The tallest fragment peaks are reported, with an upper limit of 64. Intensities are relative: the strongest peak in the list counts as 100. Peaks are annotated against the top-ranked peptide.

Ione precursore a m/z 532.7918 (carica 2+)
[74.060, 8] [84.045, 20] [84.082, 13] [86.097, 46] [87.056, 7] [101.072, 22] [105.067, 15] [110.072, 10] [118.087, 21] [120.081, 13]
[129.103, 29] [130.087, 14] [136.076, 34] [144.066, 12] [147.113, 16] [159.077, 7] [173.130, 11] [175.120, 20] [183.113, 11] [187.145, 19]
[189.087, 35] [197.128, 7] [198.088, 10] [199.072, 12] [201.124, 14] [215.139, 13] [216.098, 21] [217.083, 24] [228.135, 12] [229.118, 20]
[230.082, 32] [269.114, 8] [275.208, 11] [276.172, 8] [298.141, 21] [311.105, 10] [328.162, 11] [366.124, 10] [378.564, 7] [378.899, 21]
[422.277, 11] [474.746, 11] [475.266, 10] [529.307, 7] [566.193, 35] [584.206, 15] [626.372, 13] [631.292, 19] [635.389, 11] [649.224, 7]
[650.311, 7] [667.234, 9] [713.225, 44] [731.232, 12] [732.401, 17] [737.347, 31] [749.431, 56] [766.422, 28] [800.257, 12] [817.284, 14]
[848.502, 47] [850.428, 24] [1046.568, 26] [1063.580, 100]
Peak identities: y(1) +K (147.113), y(2) +K (275.208), y(3) +F (422.277), y(5) +NV (635.389), y(6) +N (749.431), y(7) +V (848.502), b(2) +DT (217.083), y(1)-H2O (129.103), y(1)-NH3 (130.087), y(6)-NH3 (732.401), b(2)-H2O (199.072), b(3)-H2O (298.141), a(2) (189.087), VNN internal (328.162), Imm-T (74.060), Imm-K-NH3 (84.082), Imm-N (87.056), Imm-F (120.081)
Best candidate: DTVNNVFKK, probability 99%
Mods: none
Formula: C47H77N13O15
Mass error: +2.7 ppm
Source protein: Programmed cell death protein 10 (PDCD10, Q9BUL8)
Taxon: Homo sapiens
Precursor neutral mass: 1063.569 Da
Residues the ladder does not order: D1-T2, N5-V6

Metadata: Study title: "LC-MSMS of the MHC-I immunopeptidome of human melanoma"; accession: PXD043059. Sample origin: Homo sapiens. Conditions of this sample: extract: MHC class I immunoprecipitated peptides. The peptides went into the measurement without being digested by a protease. The measurements were made on orbitrap.